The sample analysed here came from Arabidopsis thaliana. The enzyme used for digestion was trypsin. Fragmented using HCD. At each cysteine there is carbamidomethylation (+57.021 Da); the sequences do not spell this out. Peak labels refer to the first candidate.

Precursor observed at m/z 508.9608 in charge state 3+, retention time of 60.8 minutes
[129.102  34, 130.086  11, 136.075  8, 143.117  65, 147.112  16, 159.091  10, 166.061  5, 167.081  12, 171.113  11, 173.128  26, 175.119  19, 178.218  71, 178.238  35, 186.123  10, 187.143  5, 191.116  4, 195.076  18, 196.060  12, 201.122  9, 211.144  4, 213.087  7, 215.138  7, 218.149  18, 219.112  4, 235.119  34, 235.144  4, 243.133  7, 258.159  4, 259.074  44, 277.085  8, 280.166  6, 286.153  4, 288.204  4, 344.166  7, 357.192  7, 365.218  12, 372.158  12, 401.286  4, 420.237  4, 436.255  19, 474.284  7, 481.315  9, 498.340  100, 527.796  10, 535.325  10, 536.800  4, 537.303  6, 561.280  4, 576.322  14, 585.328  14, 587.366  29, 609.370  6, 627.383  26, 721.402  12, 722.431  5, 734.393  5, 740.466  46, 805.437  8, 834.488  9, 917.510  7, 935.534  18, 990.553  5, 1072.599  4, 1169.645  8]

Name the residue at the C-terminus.
Residue: lysine (K).

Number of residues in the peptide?
Number of residues: 14.

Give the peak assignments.
147.112: y1 +K; 218.149: y2 +A; 365.218: y3 +F; 436.255: y4 +A; 535.325: y5 +V; 721.402: y6 +W; 834.488: y7 +L; 935.534: y8 +T; 1072.599: y9 +H; 536.800: y9^2; 1169.645: y10 +P; 585.328: y10^2; 171.113: b2 +AV; 990.553: b9; 129.102: y1-H2O; 130.086: y1-NH3; 201.122: y2-NH3; 527.796: y9-H2O^2; 576.322: y10-H2O^2; 143.117: a2; 357.192: internal WVA; 420.237: internal GKPH; 734.393: internal PHTLWV; 159.091: W immonium

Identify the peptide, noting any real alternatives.
1. AVGKPHTLWVAFAK, probability 99%

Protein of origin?
Uncharacterized protein (At5g28740, A0A178ULT4), residues 418 to 431; number of other genes with the same peptide: 3.

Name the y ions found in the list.
y1, y2, y3, y4, y5, y6, y7, y8, y9 and y10.

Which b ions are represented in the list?
b2 and b9.

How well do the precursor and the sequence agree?
theoretical_mz=508.9610; error=-0.5 ppm.